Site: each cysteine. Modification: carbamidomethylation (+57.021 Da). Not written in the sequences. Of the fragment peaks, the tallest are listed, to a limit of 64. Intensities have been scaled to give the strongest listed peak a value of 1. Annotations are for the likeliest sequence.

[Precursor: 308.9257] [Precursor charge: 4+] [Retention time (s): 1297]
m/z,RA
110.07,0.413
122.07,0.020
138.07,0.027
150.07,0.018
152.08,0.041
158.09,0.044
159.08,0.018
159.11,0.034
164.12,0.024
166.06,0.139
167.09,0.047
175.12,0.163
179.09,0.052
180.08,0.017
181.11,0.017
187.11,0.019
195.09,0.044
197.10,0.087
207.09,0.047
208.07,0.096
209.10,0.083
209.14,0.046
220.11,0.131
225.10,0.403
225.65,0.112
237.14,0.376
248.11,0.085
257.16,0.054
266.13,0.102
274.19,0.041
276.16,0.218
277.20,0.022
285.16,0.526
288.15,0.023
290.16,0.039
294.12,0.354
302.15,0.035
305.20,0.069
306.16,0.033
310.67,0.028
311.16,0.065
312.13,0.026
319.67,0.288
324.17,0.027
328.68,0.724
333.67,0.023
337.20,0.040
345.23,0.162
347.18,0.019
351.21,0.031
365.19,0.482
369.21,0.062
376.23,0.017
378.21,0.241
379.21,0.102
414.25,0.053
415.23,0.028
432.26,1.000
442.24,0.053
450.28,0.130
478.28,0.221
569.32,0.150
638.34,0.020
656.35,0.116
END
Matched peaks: 175.12 = y1 +R | 274.19 = y2 +V | 345.23 = y3 +A | 432.26 = y4 +S | 569.32 = y5 +H | 285.16 = y5++ | 656.35 = y6 +S | 328.68 = y6++ | 378.21 = y7++ +V | 237.14 = b2 +VH | 365.19 = b4 +AG | 478.28 = b5 +L | 158.09 = y1-NH3 | 257.16 = y2-NH3 | 414.25 = y4-H2O | 415.23 = y4-NH3 | 276.16 = y5-H2O++ | 638.34 = y6-H2O | 319.67 = y6-H2O++ | 369.21 = y7-H2O++ | 290.16 = b3-H2O | 347.18 = b4-H2O | 209.14 = a2 | 337.20 = a4 | 450.28 = a5 | 159.08 = internal SA | 159.11 = internal VS-CO | 181.11 = internal HA-CO | 187.11 = internal VS | 197.10 = internal SH-CO | 207.09 = internal SH-H2O | 209.10 = internal HA | 225.10 = internal SH | 266.13 = internal HAG | 294.12 = internal SHS-H2O | 306.16 = internal VSH-H2O | 312.13 = internal SHS | 324.17 = internal VSH | 379.21 = internal HAGL | 110.07 = immonium H
Best candidate: VHAGLVSHSAVR - very strong
Modifications: none
Elemental formula: C53H89N19O15
Intensity explained: 85%
Bonds covered: 9 of 11
Protein: Transmembrane protease serine 5 (TMPRSS5, Q9H3S3)
Observed mass: 1231.674 Da
Order not fixed by the main ion series: V1-H2, A3-G4

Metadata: Organism(s): Homo sapiens. Digestion protease: trypsin. The fragments were produced by HCD.